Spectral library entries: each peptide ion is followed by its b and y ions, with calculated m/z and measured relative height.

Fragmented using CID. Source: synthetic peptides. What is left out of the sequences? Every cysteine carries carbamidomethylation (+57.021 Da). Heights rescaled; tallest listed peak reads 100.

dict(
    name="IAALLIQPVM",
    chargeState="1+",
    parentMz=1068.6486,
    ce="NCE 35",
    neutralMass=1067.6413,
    ions=[(346.180, 3, "y3+"), (369.250, 11, "b4+"), (474.238, 15, "y4+"), (482.334, 28, "b5+"), (587.322, 4, "y5+"), (595.418, 29, "b6+"), (700.406, 3, "y6+"), (723.476, 100, "b7+"), (813.490, 3, "y7+"), (820.529, 5, "b8+"), (884.527, 3, "y8+"), (919.598, 32, "b9+"), (955.565, 3, "y9+")]
)

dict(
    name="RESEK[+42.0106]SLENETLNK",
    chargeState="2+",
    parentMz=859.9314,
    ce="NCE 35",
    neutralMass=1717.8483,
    ions=[(261.156, 13, "y2+"), (286.151, 3, "b2+"), (373.183, 5, "b3+"), (374.240, 13, "y3+"), (436.727, 1, "b7++"), (475.287, 27, "y4+"), (501.249, 3, "b8++"), (502.226, 22, "b4+"), (524.269, 1, "y9++"), (558.270, 3, "b9++"), (604.330, 9, "y5+"), (622.791, 14, "b10++"), (672.331, 48, "b5+"), (673.844, 16, "y11++"), (718.373, 31, "y6+"), (729.857, 2, "b12++"), (759.363, 25, "b6+"), (786.879, 3, "b13++"), (847.416, 13, "y7+"), (872.447, 42, "b7+"), (960.500, 9, "y8+"), (1001.490, 100, "b8+"), (1047.532, 17, "y9+"), (1115.533, 33, "b9+"), (1217.637, 21, "y10+"), (1244.575, 80, "b10+"), (1345.623, 45, "b11+"), (1346.680, 18, "y11+"), (1433.712, 6, "y12+"), (1458.707, 83, "b12+"), (1562.754, 3, "y13+"), (1572.750, 28, "b13+")]
)

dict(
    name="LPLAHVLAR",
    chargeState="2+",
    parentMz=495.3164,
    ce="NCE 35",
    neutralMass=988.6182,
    ions=[(175.119, 3, "y1+"), (211.144, 7, "b2+"), (246.156, 3, "y2+"), (298.187, 6, "y5++"), (324.228, 4, "b3+"), (333.706, 5, "y6++"), (359.240, 8, "y3+"), (390.248, 9, "y7++"), (395.265, 6, "b4+"), (438.774, 100, "y8++"), (458.309, 15, "y4+"), (532.324, 7, "b5+"), (595.367, 28, "y5+"), (631.393, 5, "b6+"), (666.405, 22, "y6+"), (744.477, 2, "b7+"), (779.489, 20, "y7+"), (815.514, 3, "b8+"), (876.541, 3, "y8+")]
)

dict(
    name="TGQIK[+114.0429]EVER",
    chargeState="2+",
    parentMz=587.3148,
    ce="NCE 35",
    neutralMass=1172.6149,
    ions=[(175.119, 9, "y1+"), (287.135, 30, "b3+"), (304.162, 33, "y2+"), (386.203, 1, "b6++"), (387.709, 6, "y5++"), (400.219, 16, "b4+"), (403.230, 28, "y3+"), (435.738, 1, "b7++"), (444.251, 10, "y6++"), (500.259, 80, "b8++"), (508.280, 18, "y7++"), (532.273, 60, "y4+"), (536.791, 24, "y8++"), (642.357, 33, "b5+"), (771.400, 13, "b6+"), (774.410, 100, "y5+"), (870.468, 20, "b7+"), (887.495, 56, "y6+"), (999.511, 21, "b8+"), (1015.553, 3, "y7+")]
)